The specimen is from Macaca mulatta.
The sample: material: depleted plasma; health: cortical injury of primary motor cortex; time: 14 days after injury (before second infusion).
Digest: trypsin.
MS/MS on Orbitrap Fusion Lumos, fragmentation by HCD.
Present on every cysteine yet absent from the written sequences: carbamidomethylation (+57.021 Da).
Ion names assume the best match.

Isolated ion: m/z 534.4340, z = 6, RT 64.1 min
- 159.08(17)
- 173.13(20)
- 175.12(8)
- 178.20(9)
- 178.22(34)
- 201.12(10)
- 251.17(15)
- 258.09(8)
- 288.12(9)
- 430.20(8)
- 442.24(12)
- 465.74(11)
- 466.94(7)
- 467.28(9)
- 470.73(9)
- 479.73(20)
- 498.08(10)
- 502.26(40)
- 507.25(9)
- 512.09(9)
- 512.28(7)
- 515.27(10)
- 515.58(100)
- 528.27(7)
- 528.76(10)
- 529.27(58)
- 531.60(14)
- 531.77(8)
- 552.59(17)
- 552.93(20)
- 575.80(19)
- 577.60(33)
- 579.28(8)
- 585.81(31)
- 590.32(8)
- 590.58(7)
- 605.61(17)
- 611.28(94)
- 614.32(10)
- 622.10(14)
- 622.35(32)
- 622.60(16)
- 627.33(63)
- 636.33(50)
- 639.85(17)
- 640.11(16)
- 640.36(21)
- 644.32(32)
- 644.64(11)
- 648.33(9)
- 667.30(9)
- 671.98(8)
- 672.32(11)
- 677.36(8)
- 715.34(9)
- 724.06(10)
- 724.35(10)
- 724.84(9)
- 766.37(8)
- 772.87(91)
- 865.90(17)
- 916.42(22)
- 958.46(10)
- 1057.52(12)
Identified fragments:
ion	m/z
int TG	159.08
int TV-CO	173.13
y1	175.12
int TV	201.12
int PC	258.09
int TGE	288.12
b7²⁺	430.20
b8-H2O²⁺	470.73
b8²⁺	479.73
y7²⁺	502.26
y25⁶⁺	507.25
y11³⁺	515.58
b9²⁺	529.27
precursor-NH3⁶⁺	531.60
y8²⁺	575.80
y13³⁺	577.60
b10²⁺	585.81
y14³⁺	611.28
b11-H2O²⁺	627.33
b11²⁺	636.33
y9²⁺	644.32
y11²⁺	772.87
y13²⁺	865.90
y14²⁺	916.42
b8	958.46
b9	1057.52
Best candidate: YKAEEHTVVLTVTGEPCHFPFQYHRR - firm
Mods: only the fixed ones; Elemental formula: C145H213N41O40S; Precursor mass error: -0.3 ppm; Explained intensity: 63%; Precursor neutral mass: 3200.560 Da; Order taken from the database: K2-T7, G14-E15, P16-C17, P20-R25